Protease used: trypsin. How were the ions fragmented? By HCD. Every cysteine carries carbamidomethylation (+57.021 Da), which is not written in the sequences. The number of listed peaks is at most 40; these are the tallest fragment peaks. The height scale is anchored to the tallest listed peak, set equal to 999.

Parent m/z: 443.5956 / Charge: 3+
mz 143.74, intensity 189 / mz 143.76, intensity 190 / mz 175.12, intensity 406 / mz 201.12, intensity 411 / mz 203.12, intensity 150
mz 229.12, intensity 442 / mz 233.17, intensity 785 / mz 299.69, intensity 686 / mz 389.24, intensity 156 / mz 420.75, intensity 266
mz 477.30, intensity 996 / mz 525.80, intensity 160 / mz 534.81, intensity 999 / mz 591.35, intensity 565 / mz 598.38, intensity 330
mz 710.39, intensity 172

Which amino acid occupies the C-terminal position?
R = arginine.

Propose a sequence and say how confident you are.
1. FLDLLEPLGRR	0.99

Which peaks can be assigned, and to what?
175.12 (y1+), 201.12 (LD-CO internal), 229.12 (LD internal), 233.17 (a2+), 299.69 (y5++), 420.75 (y7++), 477.30 (y8++), 525.80 (y9-H2O++), 534.81 (y9++), 591.35 (y10++), 598.38 (y5+), 710.39 (y6-NH3+)

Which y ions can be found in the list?
y1, y5, y7, y8, y9 and y10.

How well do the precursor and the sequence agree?
The theoretical value, m/z 443.5943, yields a relative error of +2.8 ppm.

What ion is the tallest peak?
m/z 534.81 is due to y9++, that is, the last 9 residues (DLLEPLGRR), charge 2+.